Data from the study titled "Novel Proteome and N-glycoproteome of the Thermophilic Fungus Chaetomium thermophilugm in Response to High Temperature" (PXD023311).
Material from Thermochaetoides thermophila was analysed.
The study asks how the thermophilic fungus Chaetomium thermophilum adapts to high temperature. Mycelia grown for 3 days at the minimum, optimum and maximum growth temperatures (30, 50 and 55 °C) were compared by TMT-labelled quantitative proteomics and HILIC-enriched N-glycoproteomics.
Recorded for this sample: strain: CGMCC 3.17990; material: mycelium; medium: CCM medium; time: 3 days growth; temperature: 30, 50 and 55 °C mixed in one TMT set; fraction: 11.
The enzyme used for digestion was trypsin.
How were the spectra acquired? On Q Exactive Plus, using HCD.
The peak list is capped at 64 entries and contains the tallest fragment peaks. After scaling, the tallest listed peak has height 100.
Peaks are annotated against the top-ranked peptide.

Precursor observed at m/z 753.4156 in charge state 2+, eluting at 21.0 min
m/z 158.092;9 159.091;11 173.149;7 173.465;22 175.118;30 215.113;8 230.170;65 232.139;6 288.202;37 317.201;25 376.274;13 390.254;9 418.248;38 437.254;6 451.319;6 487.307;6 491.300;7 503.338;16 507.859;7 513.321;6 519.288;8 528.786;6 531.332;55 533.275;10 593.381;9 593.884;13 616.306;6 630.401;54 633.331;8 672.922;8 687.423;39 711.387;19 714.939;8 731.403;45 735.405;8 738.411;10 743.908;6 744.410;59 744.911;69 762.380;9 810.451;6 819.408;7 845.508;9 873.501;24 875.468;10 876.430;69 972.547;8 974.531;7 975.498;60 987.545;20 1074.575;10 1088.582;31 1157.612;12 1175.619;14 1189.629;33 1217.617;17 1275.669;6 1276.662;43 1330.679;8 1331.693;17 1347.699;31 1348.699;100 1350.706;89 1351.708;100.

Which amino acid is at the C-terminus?
R, arginine.

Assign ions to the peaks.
{"y8": 876.430, "p-H2O++ isotope": 744.911, "intact tag": 230.170, "y9": 975.498, "p-H2O++": 744.410, "b3": 531.332, "b4": 630.401, "b5": 687.423, "b2": 418.248, "y11": 1189.629, "y10": 1088.582, "y1": 175.118, "b1": 317.201, "b6": 873.501, "b7": 987.545, "a3": 503.338, "b9": 1175.619, "b9-H2O": 1157.612, "imm. W": 159.091, "b8": 1074.575, "y1-NH3": 158.092, "a2": 390.254, "a6": 845.508, "y2-NH3": 215.113, "y5": 519.288, "y6": 633.331, "y7": 819.408, "y2": 232.139, "b3-H2O": 513.321, "y6-NH3": 616.306}

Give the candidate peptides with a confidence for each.
- [+229.1629]-STIVGWNSTVGR (0.99)

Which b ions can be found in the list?
b1, b2, b3, b4, b5, b6, b7, b8 and b9.

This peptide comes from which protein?
Mannose-1-phosphate guanyltransferase (CTHT_0042260, G0SAH0, Chaetomium thermophilum), residues 309 to 320.

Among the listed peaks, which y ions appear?
y1, y2, y5, y6, y7, y8, y9, y10 and y11.

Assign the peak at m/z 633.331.
m/z: 633.331 | Ion: y6 | Description: the last 6 residues (NSTVGR), charge 1+